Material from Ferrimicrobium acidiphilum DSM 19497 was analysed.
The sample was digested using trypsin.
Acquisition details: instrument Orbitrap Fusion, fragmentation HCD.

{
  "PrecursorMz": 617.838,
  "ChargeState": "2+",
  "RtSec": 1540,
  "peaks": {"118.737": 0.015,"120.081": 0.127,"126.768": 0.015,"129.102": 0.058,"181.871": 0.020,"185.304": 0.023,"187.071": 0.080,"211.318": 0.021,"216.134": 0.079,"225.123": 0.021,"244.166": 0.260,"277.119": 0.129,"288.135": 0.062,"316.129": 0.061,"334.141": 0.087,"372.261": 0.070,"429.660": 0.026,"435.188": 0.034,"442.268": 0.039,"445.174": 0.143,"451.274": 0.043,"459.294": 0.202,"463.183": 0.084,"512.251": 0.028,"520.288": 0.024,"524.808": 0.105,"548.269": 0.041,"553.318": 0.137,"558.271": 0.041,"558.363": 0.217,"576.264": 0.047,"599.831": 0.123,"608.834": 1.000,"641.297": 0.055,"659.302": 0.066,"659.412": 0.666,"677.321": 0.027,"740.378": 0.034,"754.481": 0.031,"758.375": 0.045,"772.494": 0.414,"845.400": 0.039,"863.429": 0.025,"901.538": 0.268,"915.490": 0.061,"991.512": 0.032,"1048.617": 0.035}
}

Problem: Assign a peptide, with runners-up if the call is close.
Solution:
1. EGFELTVSKPK: confident

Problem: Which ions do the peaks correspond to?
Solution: [(120.081, "imm F"), (129.102, "y1-H2O"), (187.071, "b2"), (216.134, "internal SK"), (244.166, "y2"), (277.119, "internal FE"), (316.129, "b3-H2O"), (334.141, "b3"), (372.261, "y3"), (435.188, "a4"), (442.268, "y4-NH3"), (445.174, "b4-H2O"), (451.274, "y8++"), (459.294, "y4"), (463.183, "b4"), (524.808, "y9++"), (548.269, "a5"), (553.318, "y10++"), (558.363, "y5"), (576.264, "b5"), (608.834, "parent-H2O++"), (659.302, "b6-H2O"), (659.412, "y6"), (677.321, "b6"), (754.481, "y7-H2O"), (758.375, "b7-H2O"), (772.494, "y7"), (845.400, "b8-H2O"), (901.538, "y8"), (991.512, "b9"), (1048.617, "y9")]

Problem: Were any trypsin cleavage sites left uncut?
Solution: Missed sites: 0.

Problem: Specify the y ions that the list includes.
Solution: y2, y3, y4, y5, y6, y7, y8, y9 and y10.

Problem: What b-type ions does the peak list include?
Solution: b2, b3, b4, b5, b6 and b9.